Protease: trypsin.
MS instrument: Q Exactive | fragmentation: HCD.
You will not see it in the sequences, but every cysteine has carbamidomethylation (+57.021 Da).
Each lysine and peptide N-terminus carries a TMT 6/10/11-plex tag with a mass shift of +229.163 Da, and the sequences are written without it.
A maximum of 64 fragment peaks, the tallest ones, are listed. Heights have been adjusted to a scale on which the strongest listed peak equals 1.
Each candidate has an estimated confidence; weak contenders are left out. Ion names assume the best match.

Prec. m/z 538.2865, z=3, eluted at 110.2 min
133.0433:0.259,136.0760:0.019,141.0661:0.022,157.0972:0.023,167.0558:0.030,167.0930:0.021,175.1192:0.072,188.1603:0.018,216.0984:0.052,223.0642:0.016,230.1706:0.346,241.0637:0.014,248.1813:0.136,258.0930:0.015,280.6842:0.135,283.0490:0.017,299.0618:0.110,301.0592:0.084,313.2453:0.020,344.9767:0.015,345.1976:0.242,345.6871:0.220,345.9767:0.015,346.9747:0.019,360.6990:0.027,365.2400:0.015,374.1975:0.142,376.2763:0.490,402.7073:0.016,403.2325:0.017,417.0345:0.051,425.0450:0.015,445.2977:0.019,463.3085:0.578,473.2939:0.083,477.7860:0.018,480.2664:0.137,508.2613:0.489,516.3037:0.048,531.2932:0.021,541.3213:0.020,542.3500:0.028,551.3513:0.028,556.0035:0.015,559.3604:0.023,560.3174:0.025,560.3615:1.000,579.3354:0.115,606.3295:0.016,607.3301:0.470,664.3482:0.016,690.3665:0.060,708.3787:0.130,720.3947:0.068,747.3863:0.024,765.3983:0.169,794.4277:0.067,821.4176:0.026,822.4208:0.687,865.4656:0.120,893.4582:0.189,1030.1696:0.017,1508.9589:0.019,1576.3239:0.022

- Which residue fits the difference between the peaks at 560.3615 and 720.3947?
  Gap 160.0332: cysteine (C) with carbamidomethylation, residue mass 160.0306.

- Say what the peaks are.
  y1+ 376.28, y2+ 463.31, y3+ 560.36, y3++ 280.68, y4+ 720.39, y4++ 360.70, b1+ 345.20, b2+ 508.26, b3+ 607.33, b4+ 708.38, b5+ 765.40, b6+ 822.42, b7+ 893.46, y2-H2O+ 445.30, y3-H2O+ 542.35, b4-H2O+ 690.37, b5-H2O+ 747.39, a2+ 480.27, a3+ 579.34, a6+ 794.43, a7+ 865.47, internal-TGG 216.10, internal-CP 258.09, C(cam) immonium 133.04, Y immonium 136.08, cleaved tag 230.17

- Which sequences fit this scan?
  DYVTGGACPSK (confidence 99%)

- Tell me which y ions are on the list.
  y1, y2, y3 and y4.

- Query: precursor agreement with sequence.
  Taking 538.2850 as the calculated m/z, the error equals +2.7 ppm.

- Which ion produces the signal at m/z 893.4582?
  The ion at m/z 893.4582 is b7+, corresponding to the first 7 residues (DYVTGGA), charge 1+.

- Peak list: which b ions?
  b1, b2, b3, b4, b5, b6 and b7.